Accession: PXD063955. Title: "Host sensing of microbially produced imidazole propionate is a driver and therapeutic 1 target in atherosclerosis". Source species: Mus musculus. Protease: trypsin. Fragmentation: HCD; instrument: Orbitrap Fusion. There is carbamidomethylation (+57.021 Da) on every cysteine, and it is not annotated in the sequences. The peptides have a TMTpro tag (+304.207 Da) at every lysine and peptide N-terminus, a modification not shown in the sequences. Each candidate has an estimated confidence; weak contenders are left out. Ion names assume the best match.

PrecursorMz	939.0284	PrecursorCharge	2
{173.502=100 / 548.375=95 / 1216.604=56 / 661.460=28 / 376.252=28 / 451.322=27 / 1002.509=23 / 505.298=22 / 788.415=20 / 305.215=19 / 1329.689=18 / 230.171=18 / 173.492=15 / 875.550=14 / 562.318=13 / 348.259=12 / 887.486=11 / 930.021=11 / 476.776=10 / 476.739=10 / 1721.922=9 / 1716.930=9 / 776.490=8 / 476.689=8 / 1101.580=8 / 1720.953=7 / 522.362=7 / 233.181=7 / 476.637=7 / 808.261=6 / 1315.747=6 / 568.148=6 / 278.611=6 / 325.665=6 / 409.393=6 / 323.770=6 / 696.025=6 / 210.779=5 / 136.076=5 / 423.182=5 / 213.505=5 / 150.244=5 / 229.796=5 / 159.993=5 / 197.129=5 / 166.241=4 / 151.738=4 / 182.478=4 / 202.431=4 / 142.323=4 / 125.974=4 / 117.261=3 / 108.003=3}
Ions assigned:
| m/z | ion |
|---|---|
| 451.322 | y1+ +K |
| 548.375 | y2+ +P |
| 661.460 | y3+ +L |
| 776.490 | y4+ +N(deam) |
| 875.550 | y5+ +V |
| 1315.747 | y9+ |
| 376.252 | b1+ +A |
| 505.298 | b2+ +E |
| 562.318 | b3+ +G |
| 788.415 | b5+ +PE |
| 887.486 | b6+ +V |
| 1002.509 | b7+ +D |
| 1101.580 | b8+ +V |
| 1216.604 | b9+ +N(deam) |
| 1329.689 | b10+ +L |
| 348.259 | a1+ |
| 930.021 | parent-H2O++ |
| 305.215 | cleaved tag |
Match: AEGPEVDVN(deam)LPK
Match confidence: 99%
Mods: deamidation on N9
Explained intensity: 57%
Backbone bonds with an ion: 10 of 11
Protein match: AHNAK nucleoprotein (Ahnak, E9Q616)
Protein's organism: Mus musculus